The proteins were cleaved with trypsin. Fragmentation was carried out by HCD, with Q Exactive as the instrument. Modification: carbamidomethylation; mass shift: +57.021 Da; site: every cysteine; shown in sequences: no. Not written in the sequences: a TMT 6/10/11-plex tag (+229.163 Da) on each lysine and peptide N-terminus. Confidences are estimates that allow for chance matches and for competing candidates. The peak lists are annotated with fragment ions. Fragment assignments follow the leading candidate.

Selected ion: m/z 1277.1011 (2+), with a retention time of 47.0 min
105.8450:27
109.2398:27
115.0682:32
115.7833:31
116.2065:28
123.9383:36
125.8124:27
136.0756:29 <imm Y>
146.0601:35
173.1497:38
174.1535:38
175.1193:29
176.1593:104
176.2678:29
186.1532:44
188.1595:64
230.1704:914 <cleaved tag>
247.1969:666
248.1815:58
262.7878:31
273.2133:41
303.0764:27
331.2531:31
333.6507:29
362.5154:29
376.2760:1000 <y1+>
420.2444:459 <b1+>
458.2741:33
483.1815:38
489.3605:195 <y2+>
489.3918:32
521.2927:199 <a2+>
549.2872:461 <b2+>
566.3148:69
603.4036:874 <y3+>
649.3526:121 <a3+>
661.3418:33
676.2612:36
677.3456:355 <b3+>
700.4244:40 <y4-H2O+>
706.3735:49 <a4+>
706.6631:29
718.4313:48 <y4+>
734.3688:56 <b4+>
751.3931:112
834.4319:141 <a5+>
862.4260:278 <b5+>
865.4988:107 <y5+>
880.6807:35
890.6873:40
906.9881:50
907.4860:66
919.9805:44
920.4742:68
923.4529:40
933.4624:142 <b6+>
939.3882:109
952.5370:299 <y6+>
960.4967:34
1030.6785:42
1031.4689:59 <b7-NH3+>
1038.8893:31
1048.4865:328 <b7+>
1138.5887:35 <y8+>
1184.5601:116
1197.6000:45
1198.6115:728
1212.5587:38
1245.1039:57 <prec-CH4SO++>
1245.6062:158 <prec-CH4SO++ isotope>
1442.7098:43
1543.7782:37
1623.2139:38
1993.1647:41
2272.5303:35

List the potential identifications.
1. W[Trp->Kynurenin]EQGQADYM[Oxidation]GADSFDNIK, 90%

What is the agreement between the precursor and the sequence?
m/z (calc) = 1277.1020; error = -0.7 ppm.

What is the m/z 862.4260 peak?
m/z 862.4260 corresponds to b5+, i.e. the first 5 residues (WEQGQ), charge 1+.

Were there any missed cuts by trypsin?
Missed cleavages: none.